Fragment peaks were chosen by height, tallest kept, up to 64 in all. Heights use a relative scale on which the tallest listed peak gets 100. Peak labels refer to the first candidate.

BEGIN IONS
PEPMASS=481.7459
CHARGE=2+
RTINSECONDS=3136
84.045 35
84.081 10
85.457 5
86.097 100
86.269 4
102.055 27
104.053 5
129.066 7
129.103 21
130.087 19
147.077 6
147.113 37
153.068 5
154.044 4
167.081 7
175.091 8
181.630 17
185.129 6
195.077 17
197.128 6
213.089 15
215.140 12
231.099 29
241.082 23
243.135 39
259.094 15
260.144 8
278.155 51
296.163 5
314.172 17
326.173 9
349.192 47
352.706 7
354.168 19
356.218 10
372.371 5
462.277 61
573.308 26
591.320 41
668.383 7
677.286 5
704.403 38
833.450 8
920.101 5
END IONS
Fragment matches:
84.045,immonium E-H2O
84.081,immonium K-NH3
86.097,immonium L/I
102.055,a1
104.053,immonium M
129.103,y1-H2O
130.087,y1-NH3
147.113,y1
185.129,int(LA)
215.140,int(EL-CO)
231.099,a2
241.082,b2-H2O
243.135,int(EL)
259.094,b2
260.144,y2-H2O
278.155,y2
296.163,y5^2+
314.172,int(ELA)
349.192,y3
352.706,y6^2+
354.168,b3-H2O
356.218,int(LEL)
462.277,y4
573.308,y5-H2O
591.320,y5
704.403,y6
833.450,y7
Top candidate: EELELAMK (confidence 0.99)
Formula: C41H71N9O15S; Precursor mass error: -1.9 ppm; Explained intensity: 84%; Backbone bonds with an ion: 7 of 7; Measured neutral mass: 961.477 Da; Cleavage: one end was not made by the enzyme; Stretches of unproven order: none

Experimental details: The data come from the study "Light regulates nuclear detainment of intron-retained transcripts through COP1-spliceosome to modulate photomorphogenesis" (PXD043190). Sample from Arabidopsis thaliana. Sample conditions: genotype: DCS2 overexpression (YFP tag); treatment: immunoprecipitation bait DCS2 (YFP tag). Proteolytic enzyme: trypsin. Mass spectrometer Orbitrap Fusion, fragmentation HCD.